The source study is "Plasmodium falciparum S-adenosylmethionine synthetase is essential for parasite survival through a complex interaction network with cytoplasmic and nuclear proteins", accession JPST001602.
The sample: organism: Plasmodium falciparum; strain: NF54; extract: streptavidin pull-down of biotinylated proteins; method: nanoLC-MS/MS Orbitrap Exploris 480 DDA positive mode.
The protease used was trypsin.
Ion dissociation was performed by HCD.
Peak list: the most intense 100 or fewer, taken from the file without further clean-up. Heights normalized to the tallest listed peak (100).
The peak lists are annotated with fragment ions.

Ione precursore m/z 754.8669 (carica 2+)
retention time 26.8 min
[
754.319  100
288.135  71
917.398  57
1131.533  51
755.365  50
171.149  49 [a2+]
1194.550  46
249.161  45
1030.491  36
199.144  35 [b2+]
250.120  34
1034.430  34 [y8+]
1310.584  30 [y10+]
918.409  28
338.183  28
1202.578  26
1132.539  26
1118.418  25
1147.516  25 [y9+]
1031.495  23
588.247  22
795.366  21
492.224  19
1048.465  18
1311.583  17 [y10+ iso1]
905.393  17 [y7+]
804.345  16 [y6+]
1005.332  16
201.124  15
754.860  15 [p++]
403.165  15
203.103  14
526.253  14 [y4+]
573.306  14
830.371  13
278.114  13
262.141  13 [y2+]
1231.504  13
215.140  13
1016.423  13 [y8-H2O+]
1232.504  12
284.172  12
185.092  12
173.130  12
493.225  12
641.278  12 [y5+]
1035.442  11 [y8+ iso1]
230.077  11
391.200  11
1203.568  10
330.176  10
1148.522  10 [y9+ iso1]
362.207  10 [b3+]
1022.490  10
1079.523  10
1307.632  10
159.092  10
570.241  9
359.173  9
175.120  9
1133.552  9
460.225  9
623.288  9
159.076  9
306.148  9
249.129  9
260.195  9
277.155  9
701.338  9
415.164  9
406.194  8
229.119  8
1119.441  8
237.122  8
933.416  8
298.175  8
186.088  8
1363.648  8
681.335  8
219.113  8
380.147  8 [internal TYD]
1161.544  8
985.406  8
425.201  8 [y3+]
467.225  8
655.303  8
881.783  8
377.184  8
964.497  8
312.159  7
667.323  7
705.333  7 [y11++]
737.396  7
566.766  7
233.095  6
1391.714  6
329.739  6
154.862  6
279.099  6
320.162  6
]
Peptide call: VVYIETYDTYDK
Match confidence: 99%
Chemical formula: C70H101N13O24; Theoretical neutral mass: 1507.7082 Da; Bond coverage: 10 of 11; Precursor neutral mass: 1507.719 Da